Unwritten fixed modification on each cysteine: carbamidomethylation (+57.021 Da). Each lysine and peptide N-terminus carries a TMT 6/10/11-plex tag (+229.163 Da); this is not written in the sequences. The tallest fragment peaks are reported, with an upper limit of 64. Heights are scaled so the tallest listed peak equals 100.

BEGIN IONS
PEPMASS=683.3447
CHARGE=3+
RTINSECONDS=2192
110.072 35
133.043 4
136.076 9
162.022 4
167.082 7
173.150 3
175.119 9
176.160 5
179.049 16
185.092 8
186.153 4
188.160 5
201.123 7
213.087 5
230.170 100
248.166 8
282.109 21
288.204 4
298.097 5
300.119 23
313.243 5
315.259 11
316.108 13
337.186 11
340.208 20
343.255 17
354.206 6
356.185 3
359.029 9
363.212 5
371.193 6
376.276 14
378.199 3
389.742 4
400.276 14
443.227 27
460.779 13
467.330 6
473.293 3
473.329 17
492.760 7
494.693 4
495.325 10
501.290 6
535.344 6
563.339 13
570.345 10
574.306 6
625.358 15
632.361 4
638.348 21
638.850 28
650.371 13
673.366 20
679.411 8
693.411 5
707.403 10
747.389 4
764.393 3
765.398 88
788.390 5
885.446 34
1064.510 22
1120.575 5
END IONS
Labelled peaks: [(179.049, "y1"), (316.108, "y2"), (673.366, "y3"), (337.186, "y3^2"), (788.390, "y4"), (885.446, "y5"), (443.227, "y5^2"), (492.760, "y6^2"), (343.255, "b1"), (400.276, "b2"), (563.339, "b3"), (650.371, "b4"), (765.398, "b5"), (1064.510, "b8"), (298.097, "y2-H2O"), (632.361, "b4-H2O"), (747.389, "b5-H2O"), (315.259, "a1"), (535.344, "a3"), (167.082, "int PS-H2O"), (185.092, "int PS"), (213.087, "int DP"), (282.109, "int SDP-H2O"), (300.119, "int SDP"), (467.330, "int KH-CO"), (473.293, "int DK"), (495.325, "int KH"), (570.345, "int PDK"), (707.403, "int PDKH"), (110.072, "immonium H"), (133.043, "immonium C(cam)"), (136.076, "immonium Y"), (230.170, "cleaved tag")]
Candidate peptides: {"IGYSDPSDVPDKHC": "99%"}
PTMs: only the fixed ones
Precursor mass error: +1.8 ppm
Explained intensity: 69%
Cleavages seen: 11 of 13
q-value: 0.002
Taxon: Mus musculus
Order not fixed by the main ion series: P6-D8

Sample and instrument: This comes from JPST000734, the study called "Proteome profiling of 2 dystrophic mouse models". Origin (species): Mus musculus. Conditions of this sample: strain: C57BL/6 background; material: tibialis anterior muscle; health: mixed: healthy and Duchenne muscular dystrophy models; time: 16 weeks of age; multiplexed genotypes: wild type, mdx, mdx52 (3 mice each); fraction: IEF fraction 35. Digested with trypsin. Instrument: Q Exactive (fragmentation by HCD).